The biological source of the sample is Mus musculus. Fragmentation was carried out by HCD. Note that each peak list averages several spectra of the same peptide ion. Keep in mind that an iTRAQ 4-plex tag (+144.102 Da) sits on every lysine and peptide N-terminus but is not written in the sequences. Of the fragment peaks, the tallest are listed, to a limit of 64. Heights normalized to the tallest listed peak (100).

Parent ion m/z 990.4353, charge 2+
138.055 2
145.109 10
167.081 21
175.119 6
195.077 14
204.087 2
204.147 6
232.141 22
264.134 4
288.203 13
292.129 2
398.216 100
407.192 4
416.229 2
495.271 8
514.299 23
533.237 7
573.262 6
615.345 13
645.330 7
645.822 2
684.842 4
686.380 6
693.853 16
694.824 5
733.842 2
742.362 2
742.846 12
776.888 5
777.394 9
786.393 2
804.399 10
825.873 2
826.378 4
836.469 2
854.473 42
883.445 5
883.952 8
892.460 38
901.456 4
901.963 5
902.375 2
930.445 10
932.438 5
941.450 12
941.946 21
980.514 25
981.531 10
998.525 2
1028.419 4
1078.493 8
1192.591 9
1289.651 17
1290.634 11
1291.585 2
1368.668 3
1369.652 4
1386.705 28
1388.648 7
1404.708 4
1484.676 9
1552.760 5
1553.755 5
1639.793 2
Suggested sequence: SPS[Phospho]PPPDGS[Phospho]PAATPEIR (very high, 99%)
Modified residues: phosphorylation on S3 and phosphorylation on S9
Explained intensity: 70%
Cleavages seen: 9 of 16
Protein: Myc box-dependent-interacting protein 1 (Bin1, O08539)
Protein positions: 296-312
Organism: Mus musculus
Order taken from the database: P2-S3, P4-D7, G8-S9, P10-A11, P14-E15
Peaks accounted for: 175.119 [y1] | 288.203 [y2] | 514.299 [y4] | 615.345 [y5] | 686.380 [y6] | 854.473 [y8] | 1078.493 [y10] | 1484.676 [y14] | 742.846 [y14(2+)] | 232.141 [b1] | 902.375 [b7] | 836.469 [y8-H2O] | 980.514 [y10-H3PO4] | 1192.591 [y12-H3PO4] | 1289.651 [y13-H3PO4] | 645.330 [y13-H3PO4(2+)] | 1386.705 [y14-H3PO4] | 693.853 [y14-H3PO4(2+)] | 733.842 [y14-H2O(2+)] | 825.873 [y16-H3PO4(2+)] | 398.216 [b3-H3PO4] | 495.271 [b4-H3PO4] | 804.399 [b7-H3PO4] | 1028.419 [b9-H3PO4] | 204.147 [a1] | 941.450 [precursor-H3PO4(2+)] | 407.192 [internal PPPD] | 145.109 [tag ion] | 645.822 [y13-H3PO4(2+) iso1] | 941.946 [precursor-H3PO4(2+) iso1] | 981.531 [y10-H3PO4 iso1] | 1290.634 [y13-H3PO4 iso1]